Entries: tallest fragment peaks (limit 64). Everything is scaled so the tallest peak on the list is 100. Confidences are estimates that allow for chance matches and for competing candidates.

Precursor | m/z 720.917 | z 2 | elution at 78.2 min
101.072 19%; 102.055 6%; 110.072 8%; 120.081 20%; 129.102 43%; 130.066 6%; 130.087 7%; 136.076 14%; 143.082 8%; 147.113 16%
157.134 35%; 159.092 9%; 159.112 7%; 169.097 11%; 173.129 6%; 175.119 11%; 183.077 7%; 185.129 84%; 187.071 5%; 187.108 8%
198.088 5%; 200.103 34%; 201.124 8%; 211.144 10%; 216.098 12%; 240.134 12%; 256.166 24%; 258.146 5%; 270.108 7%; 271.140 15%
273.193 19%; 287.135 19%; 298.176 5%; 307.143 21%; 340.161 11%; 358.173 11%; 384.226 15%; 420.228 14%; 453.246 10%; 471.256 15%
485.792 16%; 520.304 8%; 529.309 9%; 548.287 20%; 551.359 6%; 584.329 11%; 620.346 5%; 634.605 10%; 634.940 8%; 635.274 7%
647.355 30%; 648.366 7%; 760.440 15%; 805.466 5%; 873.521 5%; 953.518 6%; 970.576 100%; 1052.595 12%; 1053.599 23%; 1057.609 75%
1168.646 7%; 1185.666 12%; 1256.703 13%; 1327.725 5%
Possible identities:
  IAAQSPLIVQIC[Carbamidomethyl]K, probability 99%
Modifications: carbamidomethylation on C12 | Chemical formula: C64H113N17O18S | Monoisotopic mass: 1439.8170 Da | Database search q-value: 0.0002 | Organism: Pristionchus pacificus
Marked peaks: 101.072 = immonium Q, 129.102 = y1-18, 130.087 = y1-17, 143.082 = internal AA, 147.113 = y1, 157.134 = a2, 185.129 = b2, 198.088 = internal QS-18, 200.103 = internal AQ, 211.144 = internal PL, 216.098 = internal QS, 256.166 = b3, 271.140 = internal AAQ, 287.135 = internal AQS, 298.176 = internal SPL, 307.143 = y2, 358.173 = internal AAQS, 384.226 = b4, 420.228 = y3, 453.246 = b5-18, 471.256 = b5, 485.792 = y8^2, 520.304 = y9-18^2, 529.309 = y9^2, 548.287 = y4, 551.359 = internal PLIVQ, 584.329 = y10-18^2, 620.346 = y11-17^2, 647.355 = y5, 760.440 = y6, 873.521 = y7, 970.576 = y8, 1057.609 = y9, 1168.646 = y10-17, 1185.666 = y10, 1256.703 = y11

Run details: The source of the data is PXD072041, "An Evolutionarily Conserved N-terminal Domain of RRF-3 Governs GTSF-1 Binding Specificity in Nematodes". The study's record names Caenorhabditis briggsae and Pristionchus pacificus. The sample: material: whole animals (gravid adults); genotype: wild type; treatment: IgG control (rabbit IgG); time: adult; extract: immunoprecipitation. For digestion, trypsin was used. Peptides were fragmented with HCD and the spectra were recorded on Q Exactive Plus.